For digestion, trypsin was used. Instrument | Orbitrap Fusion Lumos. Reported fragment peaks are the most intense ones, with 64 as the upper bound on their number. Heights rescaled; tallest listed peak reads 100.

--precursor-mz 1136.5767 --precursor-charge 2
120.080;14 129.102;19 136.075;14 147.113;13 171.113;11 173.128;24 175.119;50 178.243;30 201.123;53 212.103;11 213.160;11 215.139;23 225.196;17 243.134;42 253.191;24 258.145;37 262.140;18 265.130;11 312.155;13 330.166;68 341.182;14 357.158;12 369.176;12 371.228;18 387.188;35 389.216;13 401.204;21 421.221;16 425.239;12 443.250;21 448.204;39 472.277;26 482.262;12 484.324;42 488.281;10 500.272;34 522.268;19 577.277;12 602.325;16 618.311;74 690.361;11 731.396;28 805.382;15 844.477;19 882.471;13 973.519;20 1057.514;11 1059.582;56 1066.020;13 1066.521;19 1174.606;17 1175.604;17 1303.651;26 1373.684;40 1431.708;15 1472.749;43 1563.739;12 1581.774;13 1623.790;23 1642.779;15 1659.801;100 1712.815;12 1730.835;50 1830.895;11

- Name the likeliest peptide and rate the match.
  SLELVAPMQEDGSSLLNVVDR - firm, 99%

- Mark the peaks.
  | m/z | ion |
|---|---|
| 1659.801 | y15 |
| 330.166 | b3 |
| 1059.582 | y10 |
| 201.123 | b2 |
| 175.119 | y1 |
| 1730.835 | y16 |
| 1303.651 | y12 |
| 173.128 | a2 |
| 443.250 | b4 |
| 1175.604 | y11 iso1 |
| 1174.606 | y11 |
| 602.325 | y5 |
| 1431.708 | y13 |
| 1642.779 | y15-NH3 |
| 312.155 | b3-H2O |
| 389.216 | y3 |
| 1712.815 | y16-H2O |
| 357.158 | internal-PMQ |
| 425.239 | b4-H2O |
| 488.281 | y4 |